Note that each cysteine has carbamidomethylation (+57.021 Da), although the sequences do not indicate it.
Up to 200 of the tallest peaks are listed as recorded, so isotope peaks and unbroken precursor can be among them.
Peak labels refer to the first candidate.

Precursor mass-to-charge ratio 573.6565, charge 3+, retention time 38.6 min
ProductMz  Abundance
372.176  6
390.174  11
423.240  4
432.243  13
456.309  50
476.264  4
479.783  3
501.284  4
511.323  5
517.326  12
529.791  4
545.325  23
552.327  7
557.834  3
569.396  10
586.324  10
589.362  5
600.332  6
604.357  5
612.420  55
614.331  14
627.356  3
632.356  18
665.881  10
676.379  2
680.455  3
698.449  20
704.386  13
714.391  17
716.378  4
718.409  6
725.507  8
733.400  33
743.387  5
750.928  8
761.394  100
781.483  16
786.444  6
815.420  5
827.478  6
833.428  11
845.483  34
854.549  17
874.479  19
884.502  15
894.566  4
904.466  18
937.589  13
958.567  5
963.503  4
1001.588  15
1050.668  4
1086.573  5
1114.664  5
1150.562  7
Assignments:
- y5, 569.40
- y6 +E, 698.45
- y7 +M[Oxidation], 845.48
- y7²⁺, 423.24
- y8 +I, 958.57
- y8²⁺, 479.78
- b4, 432.24
- b5 +L, 545.33
- b6 +S, 632.36
- b7 +E, 761.39
- b8 +I, 874.48
- b10 +M[Oxidation]E, 1150.56
- y7-CH4SO, 781.48
- y7-H2O, 827.48
- y8-CH4SO, 894.57
- b6-H2O, 614.33
- b7-H2O, 743.39
- a5, 517.33
- a6, 604.36
- a7, 733.40
- precursor-CH4SO³⁺, 552.33
ID: RFAGLSEIM[Oxidation]EIPVLK
Assignment confidence: 0.99
Mods: oxidation on M9; Calculated mass: 1717.9437 Da; Backbone bonds with an ion: 7 of 14; Source protein: Large ribosomal subunit protein bL31c (RPL31, Q9FWS4); Species: Arabidopsis thaliana; Neutral mass: 1717.948 Da; Residues the ladder does not order: R1-G4, I11-K15

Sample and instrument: Sample source (organism): Arabidopsis thaliana. Conditions of this sample: strain: Col-0; time: 2.5 weeks growth; medium: soil, 16 hour photoperiod. Protein digestion was performed with trypsin. MS/MS acquired on Q Exactive.